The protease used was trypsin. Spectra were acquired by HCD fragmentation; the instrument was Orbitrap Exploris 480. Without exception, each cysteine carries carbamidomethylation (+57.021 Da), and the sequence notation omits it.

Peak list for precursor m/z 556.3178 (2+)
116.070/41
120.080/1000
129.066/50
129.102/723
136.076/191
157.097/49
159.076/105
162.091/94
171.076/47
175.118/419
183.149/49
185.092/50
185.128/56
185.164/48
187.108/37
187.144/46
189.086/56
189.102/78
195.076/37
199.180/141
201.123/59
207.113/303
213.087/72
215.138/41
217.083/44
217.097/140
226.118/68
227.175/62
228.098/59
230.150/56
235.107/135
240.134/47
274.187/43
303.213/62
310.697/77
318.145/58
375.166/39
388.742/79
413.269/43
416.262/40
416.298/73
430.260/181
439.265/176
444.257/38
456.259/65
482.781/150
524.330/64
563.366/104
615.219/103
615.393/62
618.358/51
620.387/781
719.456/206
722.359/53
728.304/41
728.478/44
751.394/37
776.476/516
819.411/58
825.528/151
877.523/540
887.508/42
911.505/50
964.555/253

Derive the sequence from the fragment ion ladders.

Precursor (2+) at m/z 556.3178: neutral mass 1110.621 Da.

y series read C-terminus first; origin at water plus a proton (19.018):
y1 175.118: +156.100 = R
y2 303.213: +128.095 = K
y3 416.298: +113.085 = L/I
y4 563.366: +147.068 = F
y5 620.387: +57.021 = G
y6 719.456: +99.069 = V
y7 776.476: +57.020 = G
y8 877.523: +101.047 = T
y9 964.555: +87.032 = S
Last y ion to MH+: 147.07 = F

Result: FSTGVGFLKR, 1110.619 Da (calculated). The ladders do not distinguish L from I.

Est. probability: 99%
Explained peaks: 175.118 is y1; 303.213 is y2; 416.298 is y3; 563.366 is y4; 620.387 is y5; 310.697 is y5 2+; 719.456 is y6; 776.476 is y7; 388.742 is y7 2+; 877.523 is y8; 439.265 is y8 2+; 964.555 is y9; 482.781 is y9 2+; 235.107 is b2; 430.260 is y8-H2O 2+; 217.097 is b2-H2O; 318.145 is b3-H2O; 375.166 is b4-H2O; 207.113 is a2; 129.102 is internal-GV-CO; 157.097 is internal-GV; 159.076 is internal-TG; 171.076 is internal-ST-H2O; 189.086 is internal-ST; 120.080 is Imm-F